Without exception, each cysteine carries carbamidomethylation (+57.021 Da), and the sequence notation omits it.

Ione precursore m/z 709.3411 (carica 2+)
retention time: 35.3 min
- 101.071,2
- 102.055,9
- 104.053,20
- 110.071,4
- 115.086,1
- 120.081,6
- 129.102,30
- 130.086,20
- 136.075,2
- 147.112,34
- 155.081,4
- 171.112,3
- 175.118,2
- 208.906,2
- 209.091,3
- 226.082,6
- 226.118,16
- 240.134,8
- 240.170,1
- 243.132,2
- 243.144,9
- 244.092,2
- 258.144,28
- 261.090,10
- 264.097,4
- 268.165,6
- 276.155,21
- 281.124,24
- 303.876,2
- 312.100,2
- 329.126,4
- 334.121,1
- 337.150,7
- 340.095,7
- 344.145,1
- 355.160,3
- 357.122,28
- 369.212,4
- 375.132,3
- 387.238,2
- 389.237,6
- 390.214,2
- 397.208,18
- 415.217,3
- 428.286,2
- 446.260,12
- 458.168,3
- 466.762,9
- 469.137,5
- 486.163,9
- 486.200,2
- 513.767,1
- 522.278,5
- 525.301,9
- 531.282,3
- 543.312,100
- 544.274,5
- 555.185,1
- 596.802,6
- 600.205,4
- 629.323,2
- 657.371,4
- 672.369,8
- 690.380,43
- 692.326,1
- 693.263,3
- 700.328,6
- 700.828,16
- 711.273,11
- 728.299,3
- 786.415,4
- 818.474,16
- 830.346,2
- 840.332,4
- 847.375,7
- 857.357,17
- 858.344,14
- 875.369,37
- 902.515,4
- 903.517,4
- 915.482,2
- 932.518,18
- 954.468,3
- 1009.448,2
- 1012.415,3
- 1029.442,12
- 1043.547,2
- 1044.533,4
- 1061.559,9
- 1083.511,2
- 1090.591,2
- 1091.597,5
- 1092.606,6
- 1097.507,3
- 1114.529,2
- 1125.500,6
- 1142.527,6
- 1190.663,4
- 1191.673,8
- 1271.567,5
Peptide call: [-17.0265]-QNMENKFPGLEK - confident, 99%
PTMs: cyclisation to pyroglutamate on the N-terminus
Formula: C62H96N16O20S
Calculated mass: 1416.6708 Da
Precursor mass error: -2.2 ppm
Explained intensity: 80%
Source protein: Inositol polyphosphate 1-phosphatase (INPP1, P49441)
Location: 63-74
Measured neutral mass: 1416.668 Da
Residues whose order the peaks leave open: Q1-N2
Matched peaks: 543.312 is y5, 690.380 is y6, 875.369 is b7, 147.112 is y1, 129.102 is y1-H2O, 357.122 is b3, 258.144 is y2-H2O, 276.155 is y2, 130.086 is y1-NH3, 104.053 is immonium M, 932.518 is y8, 397.208 is int(PGLE), 857.357 is b7-H2O, 818.474 is y7, 700.828 is precursor-NH3 2+, 858.344 is b7-NH3, 446.260 is y4, 1029.442 is b9, 711.273 is b6-NH3, 261.090 is int(ME), 486.163 is b4, 466.762 is y8 2+, 525.301 is y5-H2O, 1061.559 is y9, 243.144 is int(NK), 102.055 is immonium E, 672.369 is y6-H2O, 340.095 is b3-NH3, 847.375 is a7, 1142.527 is b10, 226.082 is b2, 120.081 is immonium F, 389.237 is y3, 268.165 is int(PGL), 1125.500 is b10-NH3, 596.802 is y10 2+, 522.278 is y9-H2O 2+, 469.137 is b4-NH3, 1271.567 is b11, 155.081 is int(PG), 329.126 is a3, 600.205 is b5, 1044.533 is y9-NH3, 375.132 is int(NME), 531.282 is y9 2+, 728.299 is b6, 458.168 is a4, 171.112 is int(GL), 1012.415 is b9-NH3, 390.214 is int(NKF), 101.071 is immonium Q, 1114.529 is a10, 244.092 is int(EN), 915.482 is y8-NH3, 1043.547 is y9-H2O, 243.132 is int(LE)

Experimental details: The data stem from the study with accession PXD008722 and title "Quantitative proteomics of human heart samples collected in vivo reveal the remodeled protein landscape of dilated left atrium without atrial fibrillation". Species: Homo sapiens. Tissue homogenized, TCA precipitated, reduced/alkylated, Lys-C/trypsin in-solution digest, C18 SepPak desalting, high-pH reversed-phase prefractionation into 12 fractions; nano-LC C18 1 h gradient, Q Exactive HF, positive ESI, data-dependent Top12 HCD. Recorded for this sample: material: right atrium biopsy; clinical group: mitral valve regurgitation; fraction: 8. The proteins underwent trypsin digestion. The technique used to fragment the peptides was HCD.